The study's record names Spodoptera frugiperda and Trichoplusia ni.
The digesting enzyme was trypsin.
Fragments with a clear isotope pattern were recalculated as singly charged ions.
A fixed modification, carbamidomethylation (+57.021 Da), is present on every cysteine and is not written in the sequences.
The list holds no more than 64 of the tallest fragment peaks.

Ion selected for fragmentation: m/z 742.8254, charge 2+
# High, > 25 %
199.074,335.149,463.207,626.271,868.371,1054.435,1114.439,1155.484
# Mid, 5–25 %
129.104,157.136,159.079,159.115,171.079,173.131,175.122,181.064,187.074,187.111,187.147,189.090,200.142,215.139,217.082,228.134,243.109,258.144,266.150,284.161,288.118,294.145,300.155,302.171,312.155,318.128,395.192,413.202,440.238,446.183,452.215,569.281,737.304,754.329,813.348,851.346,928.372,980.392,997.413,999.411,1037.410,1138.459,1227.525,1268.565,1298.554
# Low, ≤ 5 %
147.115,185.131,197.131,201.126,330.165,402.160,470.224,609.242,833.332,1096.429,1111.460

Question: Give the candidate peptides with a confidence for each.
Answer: ESLTGENQYQCR - confident, 99%

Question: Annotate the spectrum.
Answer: 1054.435 = y8 | 1155.484 = y9 | 868.371 = y6 | 626.271 = y4 | 463.207 = y3 | 335.149 = y2 | 754.329 = y5 | 217.082 = b2 | 312.155 = b3-H2O | 997.413 = y7 | 413.202 = b4-H2O | 1037.410 = y8-NH3 | 215.139 = internal LT | 851.346 = y6-NH3 | 1268.565 = y10 | 737.304 = y5-NH3 | 1138.459 = y9-NH3 | 302.171 = a3 | 288.118 = internal TGE | 446.183 = y3-NH3 | 980.392 = y7-NH3 | 243.109 = internal NQ | 402.160 = internal TGEN | 330.165 = b3 | 609.242 = y4-NH3 | 470.224 = b5-H2O

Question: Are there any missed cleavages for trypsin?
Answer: Count: 0.

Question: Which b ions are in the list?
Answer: b2 and b3.